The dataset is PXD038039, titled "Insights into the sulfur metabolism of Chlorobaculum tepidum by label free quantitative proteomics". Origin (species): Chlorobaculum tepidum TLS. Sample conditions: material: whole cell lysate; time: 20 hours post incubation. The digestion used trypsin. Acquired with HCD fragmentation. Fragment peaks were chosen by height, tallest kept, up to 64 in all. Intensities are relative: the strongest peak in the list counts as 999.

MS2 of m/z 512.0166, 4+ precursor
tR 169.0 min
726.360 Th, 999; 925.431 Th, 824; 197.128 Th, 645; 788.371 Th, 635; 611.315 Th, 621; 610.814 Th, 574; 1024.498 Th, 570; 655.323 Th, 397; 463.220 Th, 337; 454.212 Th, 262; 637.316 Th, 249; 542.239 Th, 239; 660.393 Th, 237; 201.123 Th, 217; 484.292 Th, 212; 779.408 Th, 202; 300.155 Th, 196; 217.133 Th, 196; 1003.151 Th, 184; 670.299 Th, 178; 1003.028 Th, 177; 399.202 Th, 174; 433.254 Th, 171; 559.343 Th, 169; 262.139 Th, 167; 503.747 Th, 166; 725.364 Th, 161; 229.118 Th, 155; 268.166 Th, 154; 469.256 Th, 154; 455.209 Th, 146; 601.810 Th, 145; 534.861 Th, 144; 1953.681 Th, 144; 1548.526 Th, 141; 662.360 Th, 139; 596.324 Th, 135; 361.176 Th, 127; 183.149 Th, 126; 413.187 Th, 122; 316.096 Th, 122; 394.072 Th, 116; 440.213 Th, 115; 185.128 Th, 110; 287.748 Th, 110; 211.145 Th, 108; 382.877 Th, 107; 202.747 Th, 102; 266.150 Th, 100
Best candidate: M(+15.99)GHISLAVPVVHTW(+31.99)FFR 0.85
Molecular formula: C96H141N25O23S
Calculated monoisotopic mass: 2044.0353 Da
Matched intensity: 66%
Bonds covered: 9 of 16
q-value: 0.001
Organism: Chlorobaculum tepidum
Order not fixed by the main ion series: M1-I4, P9-V10, T13-W14, F15-R17
Identified fragments: 185.128 (int(LA)), 197.128 (int(VP)), 201.123 (int(IS)), 268.166 (int(AVP)), 433.254 (int(PVVH)), 454.212 (y6-H2O²⁺), 455.209 (b4), 463.220 (y6²⁺), 469.256 (y3), 503.747 (y7-H2O²⁺), 542.239 (b5), 601.810 (y9-H2O²⁺), 610.814 (y9²⁺), 611.315 (y9²⁺ 13C), 637.316 (b6-H2O), 655.323 (b6), 662.360 (b7-CH4SO), 670.299 (y4-NH3), 726.360 (b7), 788.371 (y5), 925.431 (y6), 1024.498 (y7)